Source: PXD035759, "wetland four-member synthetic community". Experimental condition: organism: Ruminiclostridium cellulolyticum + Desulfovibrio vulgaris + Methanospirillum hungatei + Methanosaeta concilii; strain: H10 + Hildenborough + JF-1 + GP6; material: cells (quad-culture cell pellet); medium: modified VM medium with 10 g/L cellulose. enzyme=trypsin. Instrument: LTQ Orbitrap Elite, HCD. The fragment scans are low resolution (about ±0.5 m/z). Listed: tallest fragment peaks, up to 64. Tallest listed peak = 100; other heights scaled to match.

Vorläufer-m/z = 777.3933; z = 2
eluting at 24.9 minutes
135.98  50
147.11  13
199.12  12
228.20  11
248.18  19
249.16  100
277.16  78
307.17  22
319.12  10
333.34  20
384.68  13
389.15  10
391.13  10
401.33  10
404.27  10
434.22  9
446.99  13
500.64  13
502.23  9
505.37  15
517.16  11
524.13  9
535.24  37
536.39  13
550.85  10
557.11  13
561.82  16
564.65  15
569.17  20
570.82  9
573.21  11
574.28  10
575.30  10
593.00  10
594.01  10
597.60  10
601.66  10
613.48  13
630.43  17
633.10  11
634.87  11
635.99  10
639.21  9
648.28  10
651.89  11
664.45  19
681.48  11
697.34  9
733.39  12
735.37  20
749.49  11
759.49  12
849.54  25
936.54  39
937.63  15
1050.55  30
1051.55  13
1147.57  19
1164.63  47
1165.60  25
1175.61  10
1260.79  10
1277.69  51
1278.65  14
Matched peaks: y(1) at 147.11; y(2) at 248.18; y(3) at 319.12; y(4) at 434.22; y(5) at 535.24; y(6) at 648.28; y(7) at 735.37; y(8) at 849.54; y(9) at 936.54; y(10) at 1050.55; y(11) at 1164.63; y(12) at 1277.69; b(2) at 277.16; y(11)-NH3 at 1147.57; a(2) at 249.16; y(6)-H2O or y(12)-H2O^2 at 630.43; Imm-Y at 135.98; y(5) M+1 at 536.39; y(9) M+1 at 937.63; y(10) M+1 at 1051.55; y(11) M+1 at 1165.60; y(12) M+1 at 1278.65
First choice: IYINNSNSITDATK
Probability correct: 0.99
Modified residues: none; Chemical formula: C66H108N18O25; Theoretical neutral mass: 1552.7733 Da; Precursor mass error: -0.8 ppm; Matched intensity: 57%; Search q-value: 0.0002; Protein match: Methyl-accepting chemotaxis sensory transducer (Ccel_2886, B8I880); Order not shown by the fragments: I1-Y2